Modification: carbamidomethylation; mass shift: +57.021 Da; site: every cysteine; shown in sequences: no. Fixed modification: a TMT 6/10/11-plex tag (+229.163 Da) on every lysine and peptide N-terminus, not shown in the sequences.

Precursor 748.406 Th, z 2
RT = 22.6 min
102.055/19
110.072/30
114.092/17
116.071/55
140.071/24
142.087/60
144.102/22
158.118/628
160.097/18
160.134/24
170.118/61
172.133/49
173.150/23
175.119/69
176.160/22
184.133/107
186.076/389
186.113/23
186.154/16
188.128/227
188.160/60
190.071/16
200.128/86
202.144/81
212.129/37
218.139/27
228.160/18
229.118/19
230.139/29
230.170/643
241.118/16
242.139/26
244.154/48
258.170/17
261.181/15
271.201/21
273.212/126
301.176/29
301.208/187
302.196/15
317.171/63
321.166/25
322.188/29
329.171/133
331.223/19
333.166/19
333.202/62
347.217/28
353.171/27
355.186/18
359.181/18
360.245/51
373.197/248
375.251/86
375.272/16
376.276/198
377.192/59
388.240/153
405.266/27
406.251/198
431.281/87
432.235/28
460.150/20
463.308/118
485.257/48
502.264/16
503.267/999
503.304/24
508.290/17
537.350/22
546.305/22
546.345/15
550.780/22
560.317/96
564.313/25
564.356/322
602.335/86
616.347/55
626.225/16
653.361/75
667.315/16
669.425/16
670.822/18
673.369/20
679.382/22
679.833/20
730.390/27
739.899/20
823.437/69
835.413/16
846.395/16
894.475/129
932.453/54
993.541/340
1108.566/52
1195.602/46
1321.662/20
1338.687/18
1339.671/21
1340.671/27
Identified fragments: 376.276 y(1) +K, 463.308 y(2) +S, 564.356 y(3) +T, 679.382 y(4) +D, 823.437 y(6) +GS, 894.475 y(7) +A, 993.541 y(8) +V, 1108.566 y(9) +N[Deamidated], 1195.602 y(10) +S, 301.208 b(1) +A, 388.240 b(2) +S, 503.267 b(3) +N[Deamidated], 602.335 b(4) +V, 673.369 b(5) +A, 730.390 b(6) +G, 932.453 b(8) +SD, 546.345 y(3)-H2O, 485.257 b(3)-H2O, 273.212 a(1), 360.245 a(2), 230.170 cleaved tag
Match: ASN[Deamidated]VAGSDTSK, 99%
Modified residues: deamidation on N3
Elemental formula: C56[13C]8H108N14[15N]2O24
Monoisotopic mass: 1494.7931 Da
Matched intensity: 47%
Bond coverage: 10 of 10
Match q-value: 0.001
Protein's organism: Mus musculus
Precursor neutral mass: 1494.797 Da
Order taken from the database: none

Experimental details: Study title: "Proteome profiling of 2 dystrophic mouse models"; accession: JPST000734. Derived from Mus musculus. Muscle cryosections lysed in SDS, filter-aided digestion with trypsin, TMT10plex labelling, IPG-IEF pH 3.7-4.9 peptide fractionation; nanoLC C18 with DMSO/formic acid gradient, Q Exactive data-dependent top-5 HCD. Conditions of this sample: strain: C57BL/6 background; material: tibialis anterior muscle; health: mixed: healthy and Duchenne muscular dystrophy models; time: 80 weeks of age; multiplexed genotypes: wild type, mdx, mdx52 (3 mice each); fraction: IEF fraction 09. Proteolytic enzyme: trypsin. MS2 spectra: HCD, acquired on Q Exactive.